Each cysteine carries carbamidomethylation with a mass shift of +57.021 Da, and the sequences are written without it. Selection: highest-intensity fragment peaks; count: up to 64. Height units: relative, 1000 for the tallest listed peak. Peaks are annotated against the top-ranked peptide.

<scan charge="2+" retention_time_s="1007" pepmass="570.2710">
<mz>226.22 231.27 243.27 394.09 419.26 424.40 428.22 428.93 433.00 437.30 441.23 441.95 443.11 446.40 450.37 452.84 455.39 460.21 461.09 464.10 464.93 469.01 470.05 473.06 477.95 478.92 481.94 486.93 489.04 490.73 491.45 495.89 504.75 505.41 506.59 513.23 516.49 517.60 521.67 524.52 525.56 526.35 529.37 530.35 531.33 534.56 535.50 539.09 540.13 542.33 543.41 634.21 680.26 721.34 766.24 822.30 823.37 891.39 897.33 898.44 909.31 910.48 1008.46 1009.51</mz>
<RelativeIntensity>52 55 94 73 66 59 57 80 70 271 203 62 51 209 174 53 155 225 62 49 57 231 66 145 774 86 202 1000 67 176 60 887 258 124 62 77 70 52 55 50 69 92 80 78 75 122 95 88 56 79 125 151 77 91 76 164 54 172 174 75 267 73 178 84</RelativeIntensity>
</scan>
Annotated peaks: 231.27 y2 | 419.26 y4 | 680.26 y7 | 897.33 y9 | 513.23 y10++ | 460.21 b4 | 634.21 b6 | 721.34 b7 | 822.30 b8 | 909.31 b9 | 455.39 b9++ | 226.22 b2-NH3 | 891.39 b9-H2O | 495.89 b10-H2O++ | 1008.46 b10 or y10-NH3 | 461.09 b4 isotope | 823.37 b8 isotope | 898.44 y9 isotope | 910.48 b9 isotope
Peptide candidates:
  NKGCSSSTSVL | near certain
Modified residues: only the fixed ones
Molecular formula: C44H78N14O19S
Calculated mass: 1138.5288 Da
Mass error: -1.2 ppm
Explained intensity: 33%
Cleavages seen: 7 of 10
From protein: Thrombospondin-1 (THBS1, P07996)
Protein positions: 229-239
Taxon: Homo sapiens
Cleavage: one end was not made by the enzyme
Residues the ladder does not order: G3-C4, V10-L11

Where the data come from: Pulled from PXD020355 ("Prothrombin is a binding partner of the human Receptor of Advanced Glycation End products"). The sample was prepared from Homo sapiens. Experimental condition: material: plasma; extract: pull-down eluate, SDS-PAGE gel band, trypsin and chymotrypsin in-gel digest; fraction: gel spot 35. Digestion of the proteins employed chymotrypsin. Recorded with CID fragmentation (instrument: LTQ Orbitrap). Low-resolution MS/MS; allow 0.5 m/z on fragment masses.